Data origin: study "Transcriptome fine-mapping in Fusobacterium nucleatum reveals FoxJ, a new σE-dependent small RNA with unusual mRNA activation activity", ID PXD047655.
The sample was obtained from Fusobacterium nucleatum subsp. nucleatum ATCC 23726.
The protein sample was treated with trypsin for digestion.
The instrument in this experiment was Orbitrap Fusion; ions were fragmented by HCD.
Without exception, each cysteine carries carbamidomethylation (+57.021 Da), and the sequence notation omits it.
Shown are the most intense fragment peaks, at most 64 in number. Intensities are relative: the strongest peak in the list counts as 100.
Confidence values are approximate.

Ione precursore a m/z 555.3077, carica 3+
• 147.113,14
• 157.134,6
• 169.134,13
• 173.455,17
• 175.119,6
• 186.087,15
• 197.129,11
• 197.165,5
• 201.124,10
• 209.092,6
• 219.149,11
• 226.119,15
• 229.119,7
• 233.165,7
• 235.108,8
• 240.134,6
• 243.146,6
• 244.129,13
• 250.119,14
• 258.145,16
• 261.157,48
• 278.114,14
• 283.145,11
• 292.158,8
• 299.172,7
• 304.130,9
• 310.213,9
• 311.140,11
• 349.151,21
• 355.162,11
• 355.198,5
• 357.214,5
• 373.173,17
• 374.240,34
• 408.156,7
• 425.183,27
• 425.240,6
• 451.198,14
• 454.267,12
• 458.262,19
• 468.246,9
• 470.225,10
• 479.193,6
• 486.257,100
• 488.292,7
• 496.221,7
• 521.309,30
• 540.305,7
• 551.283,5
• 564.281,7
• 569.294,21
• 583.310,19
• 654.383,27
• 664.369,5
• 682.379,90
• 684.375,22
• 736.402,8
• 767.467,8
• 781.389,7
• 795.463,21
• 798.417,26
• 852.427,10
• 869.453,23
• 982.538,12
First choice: KEDIPVLANYFLNK (0.99)
PTMs: none | Elemental formula: C78H122N18O22 | Bonds covered: 12 of 13 | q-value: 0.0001
Identified fragments:
147.113	y_1
261.157	y_2
374.240	y_3
521.309	y_4
684.375	y_5
798.417	y_6
869.453	y_7
982.538	y_8
258.145	b_2
373.173	b_3
486.257	b_4
583.310	b_5
292.158	b_5²⁺
682.379	b_6
795.463	b_7
243.146	y_2-H2O
244.129	y_2-NH3
357.214	y_3-NH3
781.389	y_6-NH3
852.427	y_7-NH3
240.134	b_2-H2O
355.162	b_3-H2O
468.246	b_4-H2O
664.369	b_6-H2O
425.240	b_8-NH3²⁺
458.262	a_4
654.383	a_6
767.467	a_7
169.134	int PV-CO
186.087	int AN
197.129	int PV
201.124	int DI-CO
229.119	int DI
250.119	int NY-CO
278.114	int NY
283.145	int YF-CO
299.172	int LAN
310.213	int IPV
311.140	int YF
349.151	int ANY
425.183	int NYF
496.221	int ANYF